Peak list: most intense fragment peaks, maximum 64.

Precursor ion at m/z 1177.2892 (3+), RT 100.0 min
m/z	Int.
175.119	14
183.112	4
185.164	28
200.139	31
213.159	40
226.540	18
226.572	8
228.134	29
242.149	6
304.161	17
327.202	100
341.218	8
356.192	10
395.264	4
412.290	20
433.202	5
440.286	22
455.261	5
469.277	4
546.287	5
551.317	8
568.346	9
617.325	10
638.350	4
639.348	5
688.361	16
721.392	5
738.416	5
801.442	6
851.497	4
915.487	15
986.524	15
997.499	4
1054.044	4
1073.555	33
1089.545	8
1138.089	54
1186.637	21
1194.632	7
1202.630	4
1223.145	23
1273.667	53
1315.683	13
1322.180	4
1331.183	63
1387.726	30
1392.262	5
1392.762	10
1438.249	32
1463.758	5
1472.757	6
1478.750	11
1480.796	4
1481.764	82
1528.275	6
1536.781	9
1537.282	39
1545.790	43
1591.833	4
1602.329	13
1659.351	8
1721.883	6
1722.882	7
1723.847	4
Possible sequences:
  VLNIQSTIDTGLPALRDMLYELSANLAALEER (prob. 0.99)
PTMs: none
Elemental formula: C154H257N41O51S
Monoisotopic mass: 3528.8498 Da
Precursor mass error: -1.1 ppm
Cleavages seen: 28 of 31
Organism: Fervidobacterium pennivorans
Precursor neutral mass: 3528.846 Da
Matched peaks: 327.202 b3; 1481.764 y27 2+; 1331.183 y24 2+; 1138.089 y20 2+; 1273.667 y23 2+; 1545.790 y28 2+; 213.159 b2; 1537.282 y28-NH3 2+; 1073.555 y10; 1438.249 y26 2+; 200.139 internal LN-CO; 1387.726 y25 2+; 228.134 internal LN; 185.164 a2; 1223.145 y22 2+; 440.286 b4; 1186.637 y11; 412.290 a4; 304.161 y2; 688.361 y6; 915.487 y8; 986.524 y9; 175.119 y1; 1315.683 y12; 1602.329 y29 2+; 1478.750 y13; 356.192 internal NIQ; 617.325 y5; 1536.781 y28-H2O 2+; 568.346 b5; 341.218 internal LNI; 1659.351 y30 2+; 551.317 b5-NH3; 1194.632 y21 2+; 1722.882 y15; 801.442 y7; 1472.757 y27-H2O 2+; 242.149 internal IQ; 546.287 y4; 738.416 b7-H2O; 433.202 y3; 997.499 y17 2+; 395.264 internal LPAL; 469.277 internal LNIQ; 1591.833 y14; 1322.180 y24-H2O 2+; 638.350 b6-NH3; 1054.044 y18 2+; 851.497 b8-H2O

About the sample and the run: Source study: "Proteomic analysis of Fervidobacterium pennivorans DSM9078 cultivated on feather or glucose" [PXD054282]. Sample organism: Fervidobacterium pennivorans DSM 9078. Proteolytic enzyme: trypsin. Recorded on Orbitrap Exploris 480.